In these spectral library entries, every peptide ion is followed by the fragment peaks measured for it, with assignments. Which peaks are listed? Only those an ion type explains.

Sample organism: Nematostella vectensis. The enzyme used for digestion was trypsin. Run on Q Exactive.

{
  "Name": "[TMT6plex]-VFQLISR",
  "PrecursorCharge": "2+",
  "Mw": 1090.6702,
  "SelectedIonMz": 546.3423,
  "m_z": [101.07, 112.09, 120.08, 158.09, 175.12, 230.17, 245.12, 262.15, 301.24, 329.24, 389.22, 476.30, 488.32, 576.37, 604.36, 616.37, 689.45, 717.44, 763.44, 830.53, 917.56],
  "h": [6, 8, 20, 14, 58, 100, 11, 6, 14, 17, 5, 11, 4, 3, 31, 4, 6, 30, 30, 9, 5],
  "annotation": ["immonium Q", "immonium R-NH3", "immonium F", "y1-NH3", "y1", "cleaved tag", "y2-NH3", "y2", "a1", "b1", "internal-FQL", "b2", "y4", "a3", "b3", "y5", "a4", "b4", "y6", "b5", "b6"]
}
P(correct): 99%

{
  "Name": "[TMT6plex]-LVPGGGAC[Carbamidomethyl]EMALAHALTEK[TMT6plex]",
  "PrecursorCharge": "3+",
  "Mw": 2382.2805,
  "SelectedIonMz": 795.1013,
  "m_z": [102.05, 104.05, 110.07, 111.07, 133.04, 157.13, 181.11, 185.13, 203.08, 209.10, 230.17, 269.12, 280.14, 290.08, 315.26, 322.19, 340.16, 343.25, 376.27, 393.22, 414.33, 421.12, 442.32, 500.19, 505.32, 596.39, 606.36, 653.42, 710.44, 719.45, 781.47, 790.48, 909.53, 927.54, 941.50, 998.58, 1070.55, 1111.66, 1182.70, 1201.59, 1272.62, 1313.74, 1385.71, 1456.74, 1565.81, 1593.80, 1664.84, 1941.96],
  "h": [10, 20, 100, 5, 18, 3, 17, 4, 2, 37, 43, 2, 9, 16, 14, 7, 4, 52, 29, 5, 10, 3, 76, 3, 18, 3, 38, 5, 16, 42, 40, 43, 5, 41, 12, 17, 31, 6, 5, 11, 15, 3, 7, 10, 2, 4, 3, 7],
  "annotation": ["immonium E", "immonium M", "immonium H", "immonium H iso1", "immonium C(cam)", "internal-AL-CO", "internal-AH-CO", "internal-AL", "internal-MA", "internal-AH", "cleaved tag", "internal-PGGG", "internal-AHA", "internal-C[Carbamidomethyl]E", "a1", "internal-LAH", "internal-PGGGA", "b1", "y1", "internal-ALAH", "a2", "internal-C[Carbamidomethyl]EM", "b2", "internal-PGGGAC[Carbamidomethyl]", "y2", "b4", "y3", "b5", "b6", "y4", "b7", "y5", "y6-H2O", "y6", "b8", "y7", "b9", "y8", "y9", "b10", "b11", "y10", "b12", "b13", "a14", "b14", "b15", "y17"]
}
P(correct): 99%

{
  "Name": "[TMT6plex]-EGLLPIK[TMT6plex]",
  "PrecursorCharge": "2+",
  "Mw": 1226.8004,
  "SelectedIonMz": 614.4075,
  "m_z": [102.05, 230.17, 331.22, 359.21, 376.27, 416.23, 489.36, 501.32, 529.32, 586.41, 605.40, 642.40, 699.49, 739.45, 812.58, 852.54, 869.60],
  "h": [1, 45, 21, 60, 19, 7, 2, 15, 100, 40, 2, 27, 9, 2, 1, 4, 6],
  "annotation": ["immonium E", "cleaved tag", "a1", "b1", "y1", "b2", "y2", "a3", "b3", "y3", "precursor-H2O^2+", "b4", "y4", "b5", "y5", "b6", "y6"]
}
P(correct): 99%

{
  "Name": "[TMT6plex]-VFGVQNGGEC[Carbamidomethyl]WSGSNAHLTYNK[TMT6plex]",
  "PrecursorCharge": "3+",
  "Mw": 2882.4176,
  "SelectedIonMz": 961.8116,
  "m_z": [101.07, 110.07, 111.07, 120.08, 133.04, 136.08, 159.09, 209.10, 223.15, 230.17, 251.15, 301.24, 329.24, 347.12, 376.27, 473.29, 476.31, 490.32, 533.33, 604.40, 632.39, 653.38, 732.46, 736.41, 754.43, 760.45, 849.49, 867.51, 874.50, 931.52, 986.56, 988.54, 1004.57, 1008.96, 1075.60, 1117.58, 1249.61, 1277.61, 1333.70, 1420.73, 1463.68, 1766.84, 1879.84],
  "h": [4, 92, 4, 4, 15, 5, 50, 11, 13, 100, 18, 24, 50, 4, 29, 7, 19, 37, 26, 15, 35, 49, 4, 4, 96, 30, 4, 70, 18, 18, 6, 11, 39, 4, 10, 25, 6, 20, 12, 13, 5, 4, 10],
  "annotation": ["immonium Q", "immonium H", "immonium H iso1", "immonium F", "immonium C(cam)", "immonium Y", "immonium W", "internal-AH", "internal-HL-CO", "cleaved tag", "internal-HL", "a1", "b1", "internal-C[Carbamidomethyl]W", "y1", "y2-NH3", "b2", "y2", "b3", "a4", "b4", "y3", "a5", "y4-H2O", "y4", "b5", "y5-H2O", "y5", "b6", "b7", "y6-H2O", "b8", "y6", "b17^2+", "y7", "b9", "a10", "b10", "y10", "y11", "b11", "y13", "b16"]
}
P(correct): 99%

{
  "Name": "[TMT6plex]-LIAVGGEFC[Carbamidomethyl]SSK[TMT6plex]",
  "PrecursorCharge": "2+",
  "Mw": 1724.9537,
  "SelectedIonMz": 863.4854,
  "m_z": [120.08, 133.04, 230.17, 315.26, 343.25, 376.27, 428.34, 456.34, 463.31, 527.37, 550.34, 626.44, 683.47, 710.37, 740.48, 857.43, 869.53, 986.48, 1016.59, 1043.50, 1100.52, 1176.62, 1199.59, 1270.63],
  "h": [7, 3, 100, 23, 57, 18, 6, 27, 9, 35, 7, 15, 3, 8, 4, 8, 6, 3, 3, 7, 32, 3, 11, 20],
  "annotation": ["immonium F", "immonium C(cam)", "cleaved tag", "a1", "b1", "y1", "a2", "b2", "y2", "b3", "y3", "b4", "b5", "y4", "b6", "y5", "b7", "y6", "b8", "y7", "y8", "b9", "y9", "y10"]
}
P(correct): 99%

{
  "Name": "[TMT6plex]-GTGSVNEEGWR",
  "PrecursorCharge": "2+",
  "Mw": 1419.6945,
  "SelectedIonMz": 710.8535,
  "m_z": [102.05, 112.09, 158.09, 159.09, 175.12, 216.11, 230.17, 244.09, 244.11, 259.20, 287.19, 344.17, 360.24, 361.20, 388.24, 401.19, 418.22, 445.26, 504.30, 514.28, 532.29, 547.26, 603.36, 631.36, 676.30, 745.40, 790.34, 846.45, 874.44, 975.49, 1003.49, 1033.46, 1060.51, 1134.51],
  "h": [14, 14, 31, 75, 100, 15, 69, 9, 24, 10, 22, 18, 12, 4, 15, 11, 66, 10, 10, 5, 28, 30, 12, 24, 5, 29, 5, 12, 30, 8, 18, 7, 19, 4],
  "annotation": ["immonium E", "immonium R-NH3", "y1-NH3", "immonium W", "y1", "internal-GW-CO", "cleaved tag", "internal-NE", "internal-GW", "a1", "b1", "y2-NH3", "a2", "y2", "b2", "y3-NH3", "y3", "b3", "a4", "b4-H2O", "b4", "y4", "a5", "b5", "y5", "b6", "y6", "a7", "b7", "a8", "b8", "y9", "b9", "y10"]
}
P(correct): 99%